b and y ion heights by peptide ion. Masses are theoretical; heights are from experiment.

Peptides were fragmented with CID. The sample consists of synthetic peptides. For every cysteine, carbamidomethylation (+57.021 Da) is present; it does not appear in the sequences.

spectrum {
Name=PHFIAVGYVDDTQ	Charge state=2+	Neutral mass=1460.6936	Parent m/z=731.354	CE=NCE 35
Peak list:
1315.632  23 [b12]; 1227.589  2 [y11]; 1214.584  20 [b11]; 1099.557  16 [b10]; 1080.521  3 [y10]; 984.530  50 [b9];
967.437  22 [y9]; 896.400  26 [y8]; 885.462  61 [b8]; 797.331  50 [y7]; 740.310  3 [y6]; 722.398  25 [b7];
682.828  1 [y12²⁺]; 665.377  100 [b6]; 658.320  52 [b12²⁺]; 607.796  16 [b11²⁺]; 577.246  24 [y5]; 566.309  32 [b5];
550.282  7 [b10²⁺]; 495.271  17 [b4]; 478.178  10 [y4]; 443.235  7 [b8²⁺]; 382.187  6 [b3]; 363.151  3 [y3];
248.124  6 [y2]; 235.119  8 [b2]
}

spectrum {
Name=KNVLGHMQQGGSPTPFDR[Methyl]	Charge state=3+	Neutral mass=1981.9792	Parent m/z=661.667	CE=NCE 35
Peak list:
1237.611  13 [b12]; 1203.575  4 [y11]; 1150.579  2 [b11]; 1093.557  2 [b10]; 1075.517  11 [y10]; 1036.536  4 [b9];
947.458  47 [y9]; 927.949  93 [y17²⁺]; 908.477  21 [b8]; 897.933  10 [b17²⁺]; 890.437  17 [y8]; 870.928  22 [y16²⁺];
840.420  7 [b16²⁺]; 833.415  17 [y7]; 821.394  21 [y15²⁺]; 780.419  15 [b7]; 764.852  25 [y14²⁺]; 746.383  100 [y6];
736.341  12 [y13²⁺]; 718.359  19 [b14²⁺]; 667.835  1 [b13²⁺]; 667.812  2 [y12²⁺]; 649.330  61 [y5]; 619.309  93 [b12²⁺];
602.291  11 [y11²⁺]; 575.793  20 [b11²⁺]; 548.283  59 [y4]; 547.282  24 [b10²⁺]; 538.262  14 [y10²⁺]; 518.771  24 [b9²⁺];
512.319  12 [b5]; 455.298  11 [b4]; 454.742  12 [b8²⁺]; 451.230  2 [y3]; 445.722  2 [y8²⁺]; 417.211  6 [y7²⁺];
390.713  4 [b7²⁺]; 373.695  27 [y6²⁺]; 342.214  7 [b3]; 325.193  4 [b6²⁺]; 274.645  2 [y4²⁺]; 243.145  2 [b2];
228.152  4 [b4²⁺]; 226.119  5 [y3²⁺]; 189.135  5 [y1]
}

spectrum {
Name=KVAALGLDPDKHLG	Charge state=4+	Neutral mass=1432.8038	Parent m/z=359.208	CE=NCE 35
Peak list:
532.790  2 [y10²⁺]; 483.329  4 [b5]; 476.248  100 [y9²⁺]; 447.738  4 [y8²⁺]; 391.196  3 [y7²⁺]; 384.734  1 [b8²⁺];
370.245  28 [b4]; 333.682  7 [y6²⁺]; 317.835  10 [y9³⁺]; 299.208  2 [b3]; 270.679  1 [b6²⁺]; 242.168  3 [b5²⁺];
228.171  3 [b2]; 227.642  1 [y4²⁺]
}

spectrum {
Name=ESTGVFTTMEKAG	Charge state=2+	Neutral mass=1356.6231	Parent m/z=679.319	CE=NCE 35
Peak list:
1211.561  23 [b11]; 1141.556  7 [y11]; 1083.466  12 [b10]; 1040.508  11 [y10]; 983.487  7 [y9]; 954.424  9 [b9];
884.418  100 [y8]; 823.383  5 [b8]; 737.350  35 [y7]; 722.336  5 [b7]; 641.803  54 [b12²⁺]; 636.302  40 [y6];
621.288  18 [b6]; 614.798  14 [y12²⁺]; 606.284  18 [b11²⁺]; 571.282  16 [y11²⁺]; 535.254  23 [y5]; 520.758  4 [y10²⁺];
492.247  4 [y9²⁺]; 474.219  16 [b5]; 442.713  2 [y8²⁺]; 404.214  14 [y4]; 375.151  2 [b4]; 369.179  4 [y7²⁺];
275.171  12 [y3]
}

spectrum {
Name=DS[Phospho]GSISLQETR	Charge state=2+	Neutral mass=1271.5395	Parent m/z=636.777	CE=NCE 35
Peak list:
1098.435  2 [b10]; 997.387  5 [b9]; 990.521  3 [y9]; 933.500  3 [y8]; 868.345  5 [b8]; 846.468  26 [y7];
740.286  4 [b7]; 733.384  100 [y6]; 646.352  28 [y5]; 627.202  31 [b6]; 579.264  65 [y10²⁺]; 540.170  10 [b5];
533.268  46 [y4]; 427.086  9 [b4]; 405.209  29 [y3]; 340.054  1 [b3]; 283.033  3 [b2]; 276.167  14 [y2]
}

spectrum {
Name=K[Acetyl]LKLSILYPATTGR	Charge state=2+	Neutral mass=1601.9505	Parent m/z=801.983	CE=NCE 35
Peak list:
1428.846  1 [b13]; 1319.768  12 [y12]; 1270.777  4 [b11]; 1191.673  59 [y11]; 1169.729  2 [b10]; 1098.692  2 [b9];
1078.589  100 [y10]; 1001.639  40 [b8]; 991.557  31 [y9]; 878.473  66 [y8]; 838.576  25 [b7]; 765.389  72 [y7];
725.492  21 [b6]; 716.930  4 [y13²⁺]; 686.416  1 [b12²⁺]; 660.388  31 [y12²⁺]; 635.892  1 [b11²⁺]; 612.408  12 [b5];
602.326  89 [y6]; 585.368  2 [b10²⁺]; 549.850  1 [b9²⁺]; 525.376  35 [b4]; 505.273  3 [y5]; 434.236  3 [y4];
412.292  8 [b3]; 383.198  3 [y7²⁺]; 333.188  1 [y3]; 284.197  9 [b2]
}

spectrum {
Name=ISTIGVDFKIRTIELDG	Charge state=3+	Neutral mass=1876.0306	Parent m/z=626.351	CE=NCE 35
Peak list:
901.507  23 [b16²⁺]; 882.481  40 [y16²⁺]; 843.993  65 [b15²⁺]; 838.965  100 [y15²⁺]; 788.441  32 [y14²⁺]; 787.451  21 [b14²⁺];
731.899  63 [y13²⁺]; 722.930  26 [b13²⁺]; 703.388  6 [y12²⁺]; 686.372  3 [b7]; 666.388  2 [b12²⁺]; 653.854  3 [y11²⁺];
615.864  3 [b11²⁺]; 596.340  15 [y10²⁺]; 571.345  2 [b6]; 546.277  2 [y5]; 537.813  5 [b10²⁺]; 472.277  2 [b5];
433.193  3 [y4]; 415.255  3 [b4]; 304.150  2 [y3]; 201.123  3 [b2]; 191.066  3 [y2]
}

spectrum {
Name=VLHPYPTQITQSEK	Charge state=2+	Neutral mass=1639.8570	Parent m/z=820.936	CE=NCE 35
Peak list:
1494.759  2 [b13]; 1291.653  100 [y11]; 1278.684  2 [b11]; 1194.600  9 [y10]; 1150.625  1 [b10]; 1049.578  3 [b9];
1031.537  23 [y9]; 936.494  1 [b8]; 771.402  2 [y13²⁺]; 747.883  2 [b13²⁺]; 714.859  46 [y12²⁺]; 646.330  10 [y11²⁺];
610.335  6 [b5]; 592.294  4 [y5]; 516.272  2 [y9²⁺]; 363.187  1 [y3]; 350.219  29 [b3]
}

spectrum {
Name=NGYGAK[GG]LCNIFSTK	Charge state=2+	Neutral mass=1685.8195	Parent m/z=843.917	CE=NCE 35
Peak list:
1540.721  4 [b13]; 1439.674  6 [b12]; 1352.642  58 [b11]; 1295.678  12 [y10]; 1224.641  44 [y9]; 1205.573  21 [b10];
1092.489  6 [b9]; 982.503  100 [y8]; 978.446  11 [b8]; 869.419  78 [y7]; 818.416  28 [b7]; 786.896  95 [y13²⁺];
770.864  4 [b13²⁺]; 758.385  64 [y12²⁺]; 720.340  3 [b12²⁺]; 709.388  26 [y6]; 705.331  22 [b6]; 676.853  43 [y11²⁺];
648.342  12 [y10²⁺]; 612.824  19 [y9²⁺]; 603.290  4 [b10²⁺]; 595.345  12 [y5]; 546.748  2 [b9²⁺]; 491.755  4 [y8²⁺];
489.727  1 [b8²⁺]; 482.261  41 [y4]; 463.194  5 [b5]; 435.213  2 [y7²⁺]; 409.711  1 [b7²⁺]; 392.156  3 [b4];
335.135  35 [b3]; 248.160  2 [y2]
}

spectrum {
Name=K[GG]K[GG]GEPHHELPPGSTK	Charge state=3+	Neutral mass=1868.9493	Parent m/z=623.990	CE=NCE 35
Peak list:
1284.644  2 [b9]; 965.505  9 [y9]; 905.459  15 [b6]; 862.429  5 [b14²⁺]; 828.446  14 [y8]; 814.413  5 [y14²⁺];
811.905  3 [b13²⁺]; 768.400  2 [b5]; 699.404  16 [y7]; 693.344  38 [y13²⁺]; 691.352  1 [b10²⁺]; 671.347  54 [b4];
642.826  20 [b9²⁺]; 600.312  86 [y11²⁺]; 586.320  100 [y6]; 551.786  2 [y10²⁺]; 542.305  2 [b3]; 521.763  15 [b7²⁺];
489.267  2 [y5]; 485.283  12 [b2]; 483.256  31 [y9²⁺]; 453.233  3 [b6²⁺]
}

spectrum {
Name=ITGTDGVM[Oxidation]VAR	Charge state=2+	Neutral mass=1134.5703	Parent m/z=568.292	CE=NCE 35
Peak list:
1022.494  10 [y10]; 961.466  6 [b10]; 921.446  100 [y9]; 890.429  5 [b9]; 864.424  9 [y8]; 791.360  3 [b8];
763.377  32 [y7]; 648.350  36 [y6]; 644.325  6 [b7]; 591.328  7 [y5]; 545.257  2 [b6]; 511.750  41 [y10²⁺];
492.260  26 [y4]; 488.235  23 [b5]; 461.227  18 [y9²⁺]; 432.716  1 [y8²⁺]; 382.192  3 [y7²⁺]; 373.208  6 [b4];
345.224  9 [y3]; 246.156  7 [y2]; 215.139  19 [b2]; 175.119  3 [y1]
}

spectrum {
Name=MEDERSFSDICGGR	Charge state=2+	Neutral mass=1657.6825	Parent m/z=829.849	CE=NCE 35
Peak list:
1484.578  3 [b13]; 1427.557  1 [b12]; 1370.535  2 [b11]; 1210.505  4 [b10]; 1097.420  55 [b9]; 998.436  14 [y9];
911.404  4 [y8]; 895.361  1 [b7]; 764.336  7 [y7]; 748.293  2 [b6]; 742.793  1 [b13²⁺]; 714.282  2 [b12²⁺];
699.807  23 [y12²⁺]; 677.304  4 [y6]; 661.261  4 [b5]; 642.294  100 [y11²⁺]; 577.772  22 [y10²⁺]; 562.277  65 [y5];
449.193  3 [y4]; 289.162  2 [y3]
}

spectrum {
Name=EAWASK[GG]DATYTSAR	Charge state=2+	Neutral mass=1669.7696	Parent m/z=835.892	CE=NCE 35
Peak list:
1496.665  4 [b13]; 1425.628  4 [b12]; 1338.596  10 [b11]; 1284.618  31 [y11]; 1237.548  20 [b10]; 1213.581  65 [y10];
1126.549  36 [y9]; 1074.485  12 [b9]; 973.437  8 [b8]; 902.400  12 [b7]; 884.411  96 [y8]; 787.373  20 [b6];
771.371  14 [y13²⁺]; 769.384  69 [y7]; 735.852  100 [y12²⁺]; 713.318  1 [b12²⁺]; 698.347  47 [y6]; 669.802  2 [b11²⁺];
642.813  25 [y11²⁺]; 619.278  1 [b10²⁺]; 607.294  22 [y10²⁺]; 597.299  59 [y5]; 563.778  6 [y9²⁺]; 545.235  5 [b5];
458.203  12 [b4]; 434.236  46 [y4]; 387.166  13 [b3]; 333.188  18 [y3]; 246.156  1 [y2]
}

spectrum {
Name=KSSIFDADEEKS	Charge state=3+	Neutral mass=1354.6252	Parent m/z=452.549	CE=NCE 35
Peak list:
1122.495  8 [b10]; 864.410  5 [b8]; 793.321  15 [y7]; 749.383  17 [b7]; 678.294  52 [y6]; 625.799  100 [b11²⁺];
614.272  4 [y11²⁺]; 607.257  59 [y5]; 570.756  10 [y10²⁺]; 563.319  28 [b5]; 561.751  16 [b10²⁺]; 497.230  29 [b9²⁺];
492.230  42 [y4]; 470.698  9 [y8²⁺]; 432.709  33 [b8²⁺]; 416.250  50 [b4]; 397.164  22 [y7²⁺]; 375.195  63 [b7²⁺];
363.187  26 [y3]; 339.676  46 [b6²⁺]; 304.132  26 [y5²⁺]; 303.166  2 [b3]; 282.163  12 [b5²⁺]; 246.619  4 [y4²⁺];
234.145  6 [y2]; 216.134  4 [b2]
}